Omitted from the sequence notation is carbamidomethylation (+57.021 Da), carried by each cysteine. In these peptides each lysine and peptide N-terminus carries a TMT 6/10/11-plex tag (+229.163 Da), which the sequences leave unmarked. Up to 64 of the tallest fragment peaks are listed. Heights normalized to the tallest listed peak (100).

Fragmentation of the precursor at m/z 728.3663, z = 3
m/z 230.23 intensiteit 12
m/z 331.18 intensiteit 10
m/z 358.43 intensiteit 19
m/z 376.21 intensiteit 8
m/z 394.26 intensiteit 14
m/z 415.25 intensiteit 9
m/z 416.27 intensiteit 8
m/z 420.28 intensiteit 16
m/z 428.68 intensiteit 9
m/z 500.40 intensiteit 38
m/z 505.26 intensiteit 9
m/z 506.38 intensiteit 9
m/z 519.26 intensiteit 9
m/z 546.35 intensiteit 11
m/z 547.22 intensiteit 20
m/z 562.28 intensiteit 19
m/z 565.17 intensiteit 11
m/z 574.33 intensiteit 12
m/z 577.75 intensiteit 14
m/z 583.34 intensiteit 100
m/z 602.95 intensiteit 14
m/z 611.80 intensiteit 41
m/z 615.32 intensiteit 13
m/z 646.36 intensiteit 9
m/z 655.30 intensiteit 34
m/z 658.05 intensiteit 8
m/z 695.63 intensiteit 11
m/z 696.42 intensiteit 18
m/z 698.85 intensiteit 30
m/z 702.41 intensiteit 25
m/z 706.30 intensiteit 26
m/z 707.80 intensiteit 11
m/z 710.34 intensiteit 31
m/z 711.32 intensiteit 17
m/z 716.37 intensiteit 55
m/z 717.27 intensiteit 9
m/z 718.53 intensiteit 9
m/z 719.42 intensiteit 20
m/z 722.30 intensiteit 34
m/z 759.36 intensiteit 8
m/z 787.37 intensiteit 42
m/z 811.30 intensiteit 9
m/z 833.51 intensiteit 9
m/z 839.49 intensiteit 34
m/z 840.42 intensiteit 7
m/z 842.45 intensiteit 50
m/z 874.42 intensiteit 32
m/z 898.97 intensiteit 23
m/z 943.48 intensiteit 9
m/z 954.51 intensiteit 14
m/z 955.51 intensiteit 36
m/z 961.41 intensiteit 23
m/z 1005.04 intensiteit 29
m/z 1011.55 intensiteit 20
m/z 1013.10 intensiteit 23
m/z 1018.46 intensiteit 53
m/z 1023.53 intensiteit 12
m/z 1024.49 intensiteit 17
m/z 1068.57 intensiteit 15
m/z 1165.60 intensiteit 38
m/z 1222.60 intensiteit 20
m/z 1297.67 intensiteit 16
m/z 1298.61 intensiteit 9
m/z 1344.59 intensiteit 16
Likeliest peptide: TSSGPGASSGPGGDHSDLIVR
Reliability: 99%
Close rivals: none
Molecular formula: C87[13C]4H148N27[15N]O34
Theoretical neutral mass: 2182.0817 Da
Intensity explained: 72%
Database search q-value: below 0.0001
Source protein: Elongation factor 1-delta (Eef1d, A0A8I6GJH3)
Protein's organism: Rattus norvegicus
Ions assigned: {"b1": 331.18, "y7^2": 420.28, "y4": 500.40, "b3": 505.26, "y9^2": 506.38, "b4": 562.28, "y11-H2O^2": 574.33, "b12-H2O^2": 577.75, "y11^2": 583.34, "y12-H2O^2": 602.95, "y12^2": 611.80, "y5 or b13^2": 615.32, "y13-H2O^2": 646.36, "y13^2": 655.30, "y14^2": 698.85, "y6": 702.41, "b6": 716.37, "b6 M+1": 717.27, "p-H2O^3": 722.30, "b7": 787.37, "y17^2": 811.30, "b17-H2O^2": 833.51, "y7": 839.49, "b17^2": 842.45, "b8": 874.42, "b18^2": 898.97, "b9-H2O": 943.48, "y8": 954.51, "b19^2": 955.51, "b9": 961.41, "b20^2": 1005.04, "y9": 1011.55, "b10": 1018.46, "y10": 1068.57, "y11": 1165.60, "y12": 1222.60, "b14": 1344.59}

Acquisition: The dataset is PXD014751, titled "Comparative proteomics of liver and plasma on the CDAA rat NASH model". This one is from Rattus norvegicus. Liver homogenised, or plasma depleted of six abundant proteins; SDS denaturation, TCEP/iodoacetamide, acetone precipitation, trypsin/LysC digest, TMT labelling, high-pH reversed-phase fractionation into 8 fractions; nanoLC C18 75 cm, Orbitrap Fusion Lumos SPS-MS3. Sample details: strain: Han Wistar (RjHan:WI); time: 12 weeks on diet; diet: CDAA and CSAA animals mixed in one TMT plex. Enzymatic digestion was performed using trypsin. Instrument: Orbitrap Fusion Lumos (fragmentation by CID). Fragment tolerance: 0.5 m/z.